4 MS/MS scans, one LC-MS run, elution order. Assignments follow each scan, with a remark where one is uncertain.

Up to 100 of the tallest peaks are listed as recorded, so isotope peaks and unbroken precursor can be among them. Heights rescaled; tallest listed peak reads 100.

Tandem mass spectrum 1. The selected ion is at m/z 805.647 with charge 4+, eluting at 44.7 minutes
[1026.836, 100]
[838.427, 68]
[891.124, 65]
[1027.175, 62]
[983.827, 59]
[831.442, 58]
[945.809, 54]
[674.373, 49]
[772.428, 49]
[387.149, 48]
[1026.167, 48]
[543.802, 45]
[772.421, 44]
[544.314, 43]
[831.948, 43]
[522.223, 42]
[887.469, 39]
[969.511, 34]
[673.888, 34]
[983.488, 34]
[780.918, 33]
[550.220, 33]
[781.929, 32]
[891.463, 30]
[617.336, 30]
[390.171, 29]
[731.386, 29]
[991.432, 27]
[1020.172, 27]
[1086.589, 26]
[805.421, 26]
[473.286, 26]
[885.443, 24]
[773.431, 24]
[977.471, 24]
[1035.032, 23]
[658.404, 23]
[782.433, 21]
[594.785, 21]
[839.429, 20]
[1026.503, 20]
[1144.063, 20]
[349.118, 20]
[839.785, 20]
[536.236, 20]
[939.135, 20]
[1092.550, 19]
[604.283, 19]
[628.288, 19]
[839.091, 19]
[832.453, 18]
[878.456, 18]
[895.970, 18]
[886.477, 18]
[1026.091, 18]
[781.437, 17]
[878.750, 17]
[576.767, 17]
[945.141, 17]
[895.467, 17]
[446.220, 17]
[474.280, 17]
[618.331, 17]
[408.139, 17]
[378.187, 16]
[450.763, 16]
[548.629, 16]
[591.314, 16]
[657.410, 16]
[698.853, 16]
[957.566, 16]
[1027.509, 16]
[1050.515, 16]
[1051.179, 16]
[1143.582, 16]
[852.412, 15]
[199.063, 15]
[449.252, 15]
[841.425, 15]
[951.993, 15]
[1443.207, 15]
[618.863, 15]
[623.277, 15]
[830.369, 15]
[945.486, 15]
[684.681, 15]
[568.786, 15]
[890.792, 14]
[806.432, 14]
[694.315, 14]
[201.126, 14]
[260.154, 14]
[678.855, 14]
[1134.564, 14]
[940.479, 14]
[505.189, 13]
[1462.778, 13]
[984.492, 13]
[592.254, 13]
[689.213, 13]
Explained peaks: 473.286 = y4; 544.314 = y5; 657.410 = y6; 772.428 = y7; 450.763 = y8^2; 957.566 = y9; 1086.589 = y10; 543.802 = y10^2; 617.336 = y11^2; 673.888 = y12^2; 731.386 = y13^2; 780.918 = y14^2; 831.442 = y15^2; 969.511 = y17^2; 1035.032 = y18^2; 1092.550 = y19^2; 983.488 = y26^3; 387.149 = b4; 550.220 = b5; 830.369 = b15^2; 772.421 = y14-NH3^2; 887.469 = y16-NH3^2; 1134.564 = y20-NH3^2; 522.223 = a5; 408.139 = int(EDY); 773.431 = y7 M+1; 831.948 = y15^2 M+1; 832.453 = y15^2 M+2; 983.827 = y26^3 M+1
Likeliest peptide: AAEDYGVTKTDMFQ[Deamidated]TVDLFEGKDLAAVQR (leaning); AAEDYGVTKTDMFQTVDLFEGKDLAAVQR selected as M+1 (doubtful)
Either deamidation, or the instrument picked a heavier isotope.

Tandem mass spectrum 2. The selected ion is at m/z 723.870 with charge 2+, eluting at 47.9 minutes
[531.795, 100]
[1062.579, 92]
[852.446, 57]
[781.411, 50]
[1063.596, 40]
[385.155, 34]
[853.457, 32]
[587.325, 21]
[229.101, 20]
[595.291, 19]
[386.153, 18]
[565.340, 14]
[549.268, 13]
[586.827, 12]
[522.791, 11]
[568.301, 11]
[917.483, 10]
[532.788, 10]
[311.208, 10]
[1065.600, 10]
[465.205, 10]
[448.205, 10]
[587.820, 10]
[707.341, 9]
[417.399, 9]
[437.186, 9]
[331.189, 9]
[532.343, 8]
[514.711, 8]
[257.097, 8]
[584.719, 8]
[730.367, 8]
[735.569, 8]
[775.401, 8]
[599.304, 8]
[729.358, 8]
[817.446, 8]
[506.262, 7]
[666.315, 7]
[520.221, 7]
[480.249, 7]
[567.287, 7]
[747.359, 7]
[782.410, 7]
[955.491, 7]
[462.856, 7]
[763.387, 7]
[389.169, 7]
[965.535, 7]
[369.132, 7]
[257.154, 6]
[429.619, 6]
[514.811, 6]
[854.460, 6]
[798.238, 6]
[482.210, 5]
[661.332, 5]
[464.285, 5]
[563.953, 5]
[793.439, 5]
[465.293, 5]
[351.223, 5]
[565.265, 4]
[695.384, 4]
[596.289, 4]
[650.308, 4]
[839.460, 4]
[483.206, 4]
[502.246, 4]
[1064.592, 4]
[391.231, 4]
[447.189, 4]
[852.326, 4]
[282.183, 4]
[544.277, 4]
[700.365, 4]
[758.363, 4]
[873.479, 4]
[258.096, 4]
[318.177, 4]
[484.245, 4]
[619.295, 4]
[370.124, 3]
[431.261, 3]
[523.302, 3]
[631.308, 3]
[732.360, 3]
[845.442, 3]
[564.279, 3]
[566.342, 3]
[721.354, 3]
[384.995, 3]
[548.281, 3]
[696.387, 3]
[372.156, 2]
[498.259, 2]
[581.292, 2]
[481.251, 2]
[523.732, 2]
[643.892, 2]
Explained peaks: 464.285 = y4; 565.340 = y5; 781.411 = y7; 852.446 = y8; 965.535 = y9; 1062.579 = y10; 531.795 = y10^2; 257.097 = b2; 385.155 = b3; 482.210 = b4; 595.291 = b5; 666.315 = b6; 763.387 = y7-H2O; 522.791 = y10-H2O^2; 586.827 = y11-H2O^2; 229.101 = a2; 282.183 = int(PLA); 389.169 = int(ASET); 498.259 = int(PLASE); 599.304 = int(PLASET); 566.342 = y5 M+1; 596.289 = b5 M+1; 782.410 = y7 M+1; 853.457 = y8 M+1; 854.460 = y8 M+2
Likeliest peptide: C[Pyro-carbamidomethyl]LQPLASETFVAK (leaning)

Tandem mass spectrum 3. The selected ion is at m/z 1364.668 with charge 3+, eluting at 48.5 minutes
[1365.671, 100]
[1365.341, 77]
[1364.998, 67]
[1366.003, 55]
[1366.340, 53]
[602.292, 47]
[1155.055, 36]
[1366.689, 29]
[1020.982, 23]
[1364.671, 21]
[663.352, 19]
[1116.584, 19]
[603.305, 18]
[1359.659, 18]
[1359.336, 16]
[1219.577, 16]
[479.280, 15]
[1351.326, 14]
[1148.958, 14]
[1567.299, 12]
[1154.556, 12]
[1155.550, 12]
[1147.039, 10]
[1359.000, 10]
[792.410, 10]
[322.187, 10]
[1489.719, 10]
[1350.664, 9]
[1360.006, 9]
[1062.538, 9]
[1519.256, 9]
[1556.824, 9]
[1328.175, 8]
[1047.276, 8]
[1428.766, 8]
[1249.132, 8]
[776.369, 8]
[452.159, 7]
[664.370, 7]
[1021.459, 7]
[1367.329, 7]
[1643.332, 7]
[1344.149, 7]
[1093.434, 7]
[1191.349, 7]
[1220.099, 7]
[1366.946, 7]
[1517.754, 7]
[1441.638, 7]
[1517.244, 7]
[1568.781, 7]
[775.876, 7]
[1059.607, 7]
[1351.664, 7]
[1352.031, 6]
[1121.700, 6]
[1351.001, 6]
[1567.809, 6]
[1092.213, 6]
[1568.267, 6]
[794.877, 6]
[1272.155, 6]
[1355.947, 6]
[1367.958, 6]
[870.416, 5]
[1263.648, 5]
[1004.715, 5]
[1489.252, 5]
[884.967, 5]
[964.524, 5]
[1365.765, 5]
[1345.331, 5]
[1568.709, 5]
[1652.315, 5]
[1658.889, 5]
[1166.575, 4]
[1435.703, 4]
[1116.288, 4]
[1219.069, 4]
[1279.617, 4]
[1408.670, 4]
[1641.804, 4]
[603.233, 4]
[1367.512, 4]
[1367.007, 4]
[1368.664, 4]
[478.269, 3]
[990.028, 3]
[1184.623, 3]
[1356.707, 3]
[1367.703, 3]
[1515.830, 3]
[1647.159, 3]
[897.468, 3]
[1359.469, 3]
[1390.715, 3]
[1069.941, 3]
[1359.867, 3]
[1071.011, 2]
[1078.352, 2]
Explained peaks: 322.187 = y2; 478.269 = y4; 663.352 = y6; 792.410 = y7; 1116.584 = y11; 1020.982 = y19^2; 1154.556 = y22^2; 1219.069 = y23^2; 1517.244 = b28^2; 1641.804 = b31-H2O^2; 1359.000 = precursor-NH3^3; 1364.671 = precursor^3; 1359.336 = precursor-NH3^3 M+1; 1359.659 = precursor-NH3^3 M+2; 1364.998 = precursor^3 M+1; 1365.341 = precursor^3 M+2; 1365.671 = precursor^3 M+3; 1517.754 = b28^2 M+1
Likeliest peptide: [Carbamyl]-YGGQPVPNFPSKLQVEPAVDTSGIQC[Carbamidomethyl]YGPGIEGQGVFR (doubtful)

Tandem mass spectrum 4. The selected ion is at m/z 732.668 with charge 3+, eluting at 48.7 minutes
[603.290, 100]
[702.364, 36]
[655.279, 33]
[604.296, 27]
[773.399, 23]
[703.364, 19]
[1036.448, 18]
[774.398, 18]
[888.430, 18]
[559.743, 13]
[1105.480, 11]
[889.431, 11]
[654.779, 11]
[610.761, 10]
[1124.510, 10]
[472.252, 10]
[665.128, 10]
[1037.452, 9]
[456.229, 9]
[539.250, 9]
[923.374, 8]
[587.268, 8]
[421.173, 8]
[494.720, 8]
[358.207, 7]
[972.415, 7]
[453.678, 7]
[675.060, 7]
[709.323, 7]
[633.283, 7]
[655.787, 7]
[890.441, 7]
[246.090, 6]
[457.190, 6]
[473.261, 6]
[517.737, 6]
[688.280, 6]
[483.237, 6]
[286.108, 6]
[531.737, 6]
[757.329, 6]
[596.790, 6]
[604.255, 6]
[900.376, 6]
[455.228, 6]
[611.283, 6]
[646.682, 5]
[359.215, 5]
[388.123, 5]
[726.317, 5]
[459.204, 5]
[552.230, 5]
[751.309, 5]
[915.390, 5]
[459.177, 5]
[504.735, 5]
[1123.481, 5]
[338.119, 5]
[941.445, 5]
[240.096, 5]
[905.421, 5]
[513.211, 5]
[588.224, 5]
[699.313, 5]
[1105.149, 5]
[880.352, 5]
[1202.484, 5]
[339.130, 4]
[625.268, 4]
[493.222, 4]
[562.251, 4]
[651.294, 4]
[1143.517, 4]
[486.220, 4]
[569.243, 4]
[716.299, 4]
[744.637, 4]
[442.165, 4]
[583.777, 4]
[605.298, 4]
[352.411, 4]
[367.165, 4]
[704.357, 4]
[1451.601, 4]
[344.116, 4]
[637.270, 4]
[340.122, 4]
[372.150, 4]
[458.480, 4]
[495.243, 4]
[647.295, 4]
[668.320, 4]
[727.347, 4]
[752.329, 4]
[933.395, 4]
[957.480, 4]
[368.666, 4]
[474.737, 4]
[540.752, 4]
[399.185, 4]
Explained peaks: 358.207 = y3; 472.252 = y4; 603.290 = y5; 702.364 = y6; 773.399 = y7; 888.430 = y8; 604.255 = b4; 751.309 = b5; 923.374 = b7; 1036.448 = b8; 1123.481 = b9; 562.251 = b9^2; 654.779 = b11^2; 455.228 = y4-NH3; 941.445 = y9-H2O; 1143.517 = y11-NH3; 367.165 = b5-H2O^2; 1105.480 = b9-H2O; 610.761 = b10-NH3^2; 372.150 = int(NADA); 457.190 = int(MNNP); 459.204 = int(VMNN); 604.296 = y5 M+1; 605.298 = y5 M+2; 703.364 = y6 M+1; 774.398 = y7 M+1; 889.431 = y8 M+1; 890.441 = y8 M+2; 1037.452 = b8 M+1
Likeliest peptide: [Carbamyl]-FFEHFGDLSNADAVMNNPK (leaning)

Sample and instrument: The specimen is from Ovis aries. For digestion, trypsin was used. Measurements were performed with timsTOF Pro as the instrument.